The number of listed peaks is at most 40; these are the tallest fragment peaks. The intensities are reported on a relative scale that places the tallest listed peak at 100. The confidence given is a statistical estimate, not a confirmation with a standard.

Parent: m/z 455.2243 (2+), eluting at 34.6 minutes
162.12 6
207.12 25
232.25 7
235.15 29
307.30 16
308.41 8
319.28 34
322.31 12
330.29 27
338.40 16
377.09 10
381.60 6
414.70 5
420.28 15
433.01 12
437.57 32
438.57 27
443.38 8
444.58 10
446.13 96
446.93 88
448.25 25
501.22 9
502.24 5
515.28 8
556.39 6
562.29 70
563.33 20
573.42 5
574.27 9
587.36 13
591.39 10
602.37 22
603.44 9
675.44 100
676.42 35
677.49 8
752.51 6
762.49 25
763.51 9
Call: FSLNESGR
Confidence in the match: 99%
Modified residues: none
Molecular formula: C38H60N12O14
Precursor error: -1.3 ppm
Matched intensity: 62%
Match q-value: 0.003
Observed mass: 908.434 Da
Stretches of unproven order: G7-R8
Peak identities:
* 207.12 = a2
* 232.25 = y2
* 235.15 = b2
* 319.28 = y3
* 330.29 = b3-H2O
* 338.40 = y6²⁺
* 446.13 = parent-H2O²⁺
* 448.25 = y4
* 562.29 = y5
* 563.33 = y5 iso1
* 573.42 = b5-H2O
* 574.27 = b5-NH3
* 591.39 = b5
* 675.44 = y6
* 676.42 = y6 iso1
* 762.49 = y7
* 763.51 = y7 iso1

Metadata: The sample was taken from Mus musculus. Conditions of this sample: run type: fraction series; material: brain; extract: whole proteome, in-gel tryptic digest; fraction: 1. The sample was digested using trypsin. Fragment spectra were generated by CID and measured on LTQ Orbitrap. The fragment scans are low resolution (about ±0.5 m/z).